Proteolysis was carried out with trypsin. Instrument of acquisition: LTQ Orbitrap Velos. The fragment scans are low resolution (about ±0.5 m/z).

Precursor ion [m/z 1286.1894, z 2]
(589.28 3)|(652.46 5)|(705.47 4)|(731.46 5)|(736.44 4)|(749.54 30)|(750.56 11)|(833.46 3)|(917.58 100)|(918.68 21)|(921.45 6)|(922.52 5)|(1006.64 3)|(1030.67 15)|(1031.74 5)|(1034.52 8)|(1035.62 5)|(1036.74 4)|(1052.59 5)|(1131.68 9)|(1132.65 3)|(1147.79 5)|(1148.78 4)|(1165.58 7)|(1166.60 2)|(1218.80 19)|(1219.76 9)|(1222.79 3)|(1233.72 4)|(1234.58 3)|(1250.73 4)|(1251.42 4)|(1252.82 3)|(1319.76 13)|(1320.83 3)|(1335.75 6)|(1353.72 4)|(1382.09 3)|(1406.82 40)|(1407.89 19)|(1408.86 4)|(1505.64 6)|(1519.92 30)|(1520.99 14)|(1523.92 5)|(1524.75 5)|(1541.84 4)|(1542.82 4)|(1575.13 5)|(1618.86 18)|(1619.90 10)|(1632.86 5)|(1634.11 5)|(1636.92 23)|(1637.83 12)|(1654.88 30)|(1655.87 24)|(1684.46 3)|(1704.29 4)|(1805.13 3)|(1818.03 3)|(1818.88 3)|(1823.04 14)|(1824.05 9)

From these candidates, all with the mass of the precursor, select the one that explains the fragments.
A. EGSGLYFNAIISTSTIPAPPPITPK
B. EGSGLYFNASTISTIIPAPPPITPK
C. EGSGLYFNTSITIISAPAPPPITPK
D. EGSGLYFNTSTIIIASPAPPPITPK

A, which is EGSGLYFNAIISTSTIPAPPPITPK.

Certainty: 99%
Marked peaks:
* 589.28 = b6-18
* 652.46 = y6
* 731.46 = y7-18
* 736.44 = b7-18
* 749.54 = y7
* 750.56 = y7 isotope
* 917.58 = y9
* 918.68 = y9 isotope
* 921.45 = b9-18
* 1030.67 = y10
* 1031.74 = y10 isotope
* 1034.52 = b10-18
* 1052.59 = b10
* 1131.68 = y11
* 1132.65 = y11 isotope
* 1165.58 = b11
* 1166.60 = b11 isotope
* 1218.80 = y12
* 1219.76 = y12 isotope
* 1319.76 = y13
* 1320.83 = y13 isotope
* 1335.75 = b13-18
* 1353.72 = b13
* 1406.82 = y14
* 1407.89 = y14 isotope
* 1519.92 = y15
* 1520.99 = y15 isotope
* 1523.92 = b15-18
* 1541.84 = b15
* 1542.82 = b15 isotope
* 1636.92 = b16-18
* 1654.88 = b16
* 1655.87 = b16 isotope
* 1818.03 = y18
* 1818.88 = y18 isotope
* 1823.04 = b18
* 1824.05 = b18 isotope